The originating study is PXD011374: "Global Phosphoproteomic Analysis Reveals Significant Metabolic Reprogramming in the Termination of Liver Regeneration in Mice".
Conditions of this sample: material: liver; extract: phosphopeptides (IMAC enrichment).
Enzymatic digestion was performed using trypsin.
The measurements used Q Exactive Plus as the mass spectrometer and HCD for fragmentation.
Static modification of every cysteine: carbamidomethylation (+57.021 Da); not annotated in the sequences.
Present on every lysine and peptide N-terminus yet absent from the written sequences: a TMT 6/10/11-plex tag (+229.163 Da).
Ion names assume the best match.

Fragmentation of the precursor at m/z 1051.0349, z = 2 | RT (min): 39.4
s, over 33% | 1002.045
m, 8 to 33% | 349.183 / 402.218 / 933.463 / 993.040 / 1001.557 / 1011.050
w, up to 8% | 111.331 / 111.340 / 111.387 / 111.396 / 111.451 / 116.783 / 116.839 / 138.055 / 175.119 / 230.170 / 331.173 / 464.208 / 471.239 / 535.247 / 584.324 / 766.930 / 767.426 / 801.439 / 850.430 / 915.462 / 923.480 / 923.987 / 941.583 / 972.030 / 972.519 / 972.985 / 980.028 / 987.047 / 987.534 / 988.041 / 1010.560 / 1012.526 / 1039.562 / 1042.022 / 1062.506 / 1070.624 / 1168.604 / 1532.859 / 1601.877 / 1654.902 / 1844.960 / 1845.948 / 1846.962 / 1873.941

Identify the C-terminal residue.
R = arginine.

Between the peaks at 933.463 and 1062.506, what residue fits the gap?
The spacing of 129.043 matches glutamate (E), whose residue mass is 129.043.

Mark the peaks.
175.119 -> y1+, 349.183 -> y3+, 464.208 -> y4+, 535.247 -> y5+, 933.463 -> y9+, 1062.506 -> y10+, 1532.859 -> y12+, 766.930 -> y12++, 850.430 -> y13++, 402.218 -> b2+, 1039.562 -> b5+, 1168.604 -> b6+, 331.173 -> y3-H2O+, 915.462 -> y9-H2O+, 1601.877 -> y13-H3PO4+, 801.439 -> y13-H3PO4++, 471.239 -> b3-H3PO4+, 584.324 -> b4-H3PO4+, 941.583 -> b5-H3PO4+, 1070.624 -> b6-H3PO4+, 1654.902 -> b12-H3PO4+, 1002.045 -> p-H3PO4++, 1042.022 -> p-H2O++, 230.170 -> tag ion, 767.426 -> y12++ M+1

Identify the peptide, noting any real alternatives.
GDS[Phospho]LKEPTSIADSSR, probability 0.99